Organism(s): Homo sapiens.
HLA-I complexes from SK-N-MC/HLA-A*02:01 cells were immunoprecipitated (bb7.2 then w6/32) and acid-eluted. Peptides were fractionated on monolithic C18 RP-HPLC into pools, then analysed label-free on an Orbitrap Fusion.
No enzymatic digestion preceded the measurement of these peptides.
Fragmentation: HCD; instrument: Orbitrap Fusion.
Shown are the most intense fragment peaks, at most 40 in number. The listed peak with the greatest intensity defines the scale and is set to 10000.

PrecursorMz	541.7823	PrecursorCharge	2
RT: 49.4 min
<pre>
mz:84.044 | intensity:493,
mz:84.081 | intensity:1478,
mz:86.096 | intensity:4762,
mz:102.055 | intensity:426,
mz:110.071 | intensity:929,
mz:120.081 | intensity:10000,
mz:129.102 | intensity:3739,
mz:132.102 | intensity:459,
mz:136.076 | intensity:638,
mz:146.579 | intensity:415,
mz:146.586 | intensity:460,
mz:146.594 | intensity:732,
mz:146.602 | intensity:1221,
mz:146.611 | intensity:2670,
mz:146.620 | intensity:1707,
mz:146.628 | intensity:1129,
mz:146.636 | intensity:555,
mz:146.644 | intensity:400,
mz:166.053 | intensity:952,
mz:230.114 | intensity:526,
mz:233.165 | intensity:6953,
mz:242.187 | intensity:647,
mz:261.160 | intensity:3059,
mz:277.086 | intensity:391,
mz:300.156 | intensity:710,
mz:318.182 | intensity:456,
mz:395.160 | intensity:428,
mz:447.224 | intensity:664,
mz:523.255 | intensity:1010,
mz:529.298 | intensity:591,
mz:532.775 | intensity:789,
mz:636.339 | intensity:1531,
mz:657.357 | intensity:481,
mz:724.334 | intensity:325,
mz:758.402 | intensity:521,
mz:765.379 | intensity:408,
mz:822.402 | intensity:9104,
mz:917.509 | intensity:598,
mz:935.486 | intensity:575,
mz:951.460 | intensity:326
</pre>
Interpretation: FLGELKTQM[Oxidation]
Probability correct: 99%
Chemical formula: C48H79N11O15S
Monoisotopic mass: 1081.5478 Da
Mass error: +2.1 ppm
Share of listed intensity explained: 73%
Bonds covered: 7 of 8
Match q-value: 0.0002
Protein match: DNA-dependent protein kinase catalytic subunit (PRKDC, P78527)
Neutral mass: 1081.550 Da
Residues whose order the peaks leave open: T7-Q8
What each peak is:
m/z 84.044: immonium E-H2O
m/z 84.081: immonium K-NH3
m/z 86.096: immonium L/I
m/z 102.055: immonium E
m/z 120.081: immonium F
m/z 166.053: y1
m/z 230.114: y2-CH4SO
m/z 233.165: a2
m/z 242.187: int. LK
m/z 261.160: b2
m/z 277.086: y2-NH3
m/z 300.156: int. LGE
m/z 318.182: b3
m/z 395.160: y3
m/z 447.224: b4
m/z 523.255: y4
m/z 532.775: parent-H2O(2+)
m/z 636.339: y5
m/z 758.402: y7-CH4SO
m/z 765.379: y6
m/z 822.402: y7
m/z 917.509: b8
m/z 935.486: y8